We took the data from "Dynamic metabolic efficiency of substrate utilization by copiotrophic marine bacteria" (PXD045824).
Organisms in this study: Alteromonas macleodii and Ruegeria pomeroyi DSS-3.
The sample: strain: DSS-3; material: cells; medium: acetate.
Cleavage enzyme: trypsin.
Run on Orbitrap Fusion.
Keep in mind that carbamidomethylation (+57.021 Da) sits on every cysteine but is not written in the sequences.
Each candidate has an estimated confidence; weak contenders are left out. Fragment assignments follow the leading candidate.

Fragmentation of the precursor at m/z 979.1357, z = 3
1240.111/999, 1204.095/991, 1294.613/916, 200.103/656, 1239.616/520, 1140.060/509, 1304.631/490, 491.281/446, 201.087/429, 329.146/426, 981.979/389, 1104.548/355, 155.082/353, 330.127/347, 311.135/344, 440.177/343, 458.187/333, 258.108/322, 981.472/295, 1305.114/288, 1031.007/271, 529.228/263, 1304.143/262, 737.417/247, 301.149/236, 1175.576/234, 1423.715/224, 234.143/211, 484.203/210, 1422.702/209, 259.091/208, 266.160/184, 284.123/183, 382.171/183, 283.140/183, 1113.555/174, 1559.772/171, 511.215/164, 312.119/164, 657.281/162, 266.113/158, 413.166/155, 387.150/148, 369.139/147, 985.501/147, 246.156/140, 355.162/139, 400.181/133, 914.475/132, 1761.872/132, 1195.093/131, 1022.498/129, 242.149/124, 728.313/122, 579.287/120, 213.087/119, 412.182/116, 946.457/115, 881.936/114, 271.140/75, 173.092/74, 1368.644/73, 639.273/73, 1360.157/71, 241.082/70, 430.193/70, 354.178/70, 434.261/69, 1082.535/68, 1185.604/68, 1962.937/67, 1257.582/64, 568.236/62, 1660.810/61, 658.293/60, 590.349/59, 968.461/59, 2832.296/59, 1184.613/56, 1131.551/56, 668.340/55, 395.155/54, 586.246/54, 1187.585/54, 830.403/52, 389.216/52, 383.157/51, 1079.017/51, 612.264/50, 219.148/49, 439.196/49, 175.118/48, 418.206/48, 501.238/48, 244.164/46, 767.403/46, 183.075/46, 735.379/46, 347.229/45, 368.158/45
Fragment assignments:
173.092,internal AE-28
183.075,internal AE-18
200.103,b3
201.087,internal AE
213.087,internal PD
234.143,y2
241.082,internal EE-18
258.108,internal GAE
259.091,internal EE
266.160,internal HK
271.140,internal AGAA
301.149,a4
311.135,b4-18
312.119,internal AEE-18
329.146,b4
330.127,internal AEE
347.229,y3
387.150,internal GAEE
389.216,internal AAFV
418.206,y8-17^2
430.193,a5
434.261,y4
440.177,b5-18
458.187,b5
491.281,y5
511.215,b6-18
529.228,b6
568.236,b7-18
586.246,b7
590.349,y6
639.273,b8-18
657.281,b8
728.313,b9
737.417,y7
981.472,y18^2
981.979,y18^2 M+1
1022.498,y19-17^2
1031.007,y19^2
1082.535,y10
1104.548,y20^2
1131.551,y21-17^2
1140.060,y21^2
1175.576,y22^2
1195.093,y23-18^2
1204.095,y23^2
1239.616,y24^2
1240.111,y24^2 M+1
1257.582,b14-18
1294.613,y12
1304.143,y25^2
1360.157,y26-17^2
1368.644,y26^2
1422.702,y13
1423.715,y13 M+1
1559.772,y14
1660.810,y15
1761.872,y16
Likeliest peptide: AGAEEAGAAFVAETTHKPDETDFVGSLSK (prob. 0.99)
Formula: C127H195N33O47
Monoisotopic mass: 2934.3883 Da
Precursor mass error: -1.0 ppm
Share of listed intensity explained: 73%
From protein: Branched-chain amino acid ABC transporter, periplasmic substrate-binding protein (SPO1846, Q5LSC2)
Residues: 191-219
Taxon: Ruegeria pomeroyi
Order taken from the database: A1-A3, A12-E13, P18-D19, E20-D22, S28-K29